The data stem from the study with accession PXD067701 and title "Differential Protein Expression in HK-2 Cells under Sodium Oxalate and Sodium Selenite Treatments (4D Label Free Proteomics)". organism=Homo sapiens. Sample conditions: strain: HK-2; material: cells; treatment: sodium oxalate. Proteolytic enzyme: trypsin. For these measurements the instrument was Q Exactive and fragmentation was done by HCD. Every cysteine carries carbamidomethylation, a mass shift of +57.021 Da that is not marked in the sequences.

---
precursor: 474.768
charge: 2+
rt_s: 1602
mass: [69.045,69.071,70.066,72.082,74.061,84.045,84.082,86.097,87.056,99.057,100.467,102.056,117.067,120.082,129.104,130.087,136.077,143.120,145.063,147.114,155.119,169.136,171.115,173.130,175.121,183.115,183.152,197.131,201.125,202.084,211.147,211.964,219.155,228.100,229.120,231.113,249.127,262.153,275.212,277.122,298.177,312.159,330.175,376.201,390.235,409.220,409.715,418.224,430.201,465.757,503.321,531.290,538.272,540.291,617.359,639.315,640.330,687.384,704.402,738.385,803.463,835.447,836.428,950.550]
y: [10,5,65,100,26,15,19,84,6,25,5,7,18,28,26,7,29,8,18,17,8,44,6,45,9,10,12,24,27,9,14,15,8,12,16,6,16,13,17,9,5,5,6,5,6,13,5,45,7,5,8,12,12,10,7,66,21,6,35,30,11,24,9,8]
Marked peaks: 175.121 y1, 262.153 y2, 538.272 y4, 639.315 y5, 738.385 y6, 835.447 y7, 418.224 y7(2+), 211.147 b2, 687.384 b6, 409.220 y7-H2O(2+), 409.715 y7-NH3(2+), 183.152 a2, 465.757 precursor-H2O(2+), 169.136 int(PV-CO), 173.130 int(VT-CO), 183.115 int(VT-H2O), 197.131 int(PV), 201.125 int(VT), 249.127 int(TF), 277.122 int(FE), 298.177 int(PVT), 70.066 P immonium, 72.082 V immonium, 74.061 T immonium, 84.045 E-H2O immonium, 86.097 L/I immonium, 102.056 E immonium, 120.082 F immonium
ID: IPVTFESR
Chance of being right: 0.99
Also possible: none in contention
Modified residues: none | Molecular formula: C43H69N11O13 | Theoretical neutral mass: 947.5076 Da | Intensity explained: 63% | Bonds covered: 6 of 7 | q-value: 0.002 | Species: Homo sapiens | Specificity: one end was not made by the enzyme | Order taken from the database: F5-E6